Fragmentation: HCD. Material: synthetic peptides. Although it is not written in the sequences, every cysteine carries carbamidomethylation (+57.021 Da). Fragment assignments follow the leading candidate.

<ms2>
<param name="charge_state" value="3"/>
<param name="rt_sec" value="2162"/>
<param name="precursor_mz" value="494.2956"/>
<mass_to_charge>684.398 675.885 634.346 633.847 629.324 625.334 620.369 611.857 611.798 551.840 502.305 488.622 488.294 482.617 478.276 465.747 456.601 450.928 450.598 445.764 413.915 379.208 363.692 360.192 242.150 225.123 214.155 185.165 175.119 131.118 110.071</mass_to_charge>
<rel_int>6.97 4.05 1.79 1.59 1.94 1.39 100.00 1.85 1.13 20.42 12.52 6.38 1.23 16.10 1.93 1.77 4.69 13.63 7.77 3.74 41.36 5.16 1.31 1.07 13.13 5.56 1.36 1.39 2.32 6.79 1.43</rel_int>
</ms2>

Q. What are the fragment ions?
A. 110.071 (Imm-H); 175.119 (y1); 214.155 (a2); 225.123 (b2-NH3); 242.150 (b2); 379.208 (b3); 413.915 (y10+++); 445.764 (y7++); 456.601 (y11+++); 478.276 (b4); 488.294 (p-H2O+++); 488.622 (p-NH3+++); 502.305 (y8++); 551.840 (y9++); 611.857 (y10-NH3++); 620.369 (y10++); 675.885 (y11-NH3++); 684.398 (y11++)

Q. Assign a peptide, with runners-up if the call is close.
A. LQHVLGFRLIER, 99%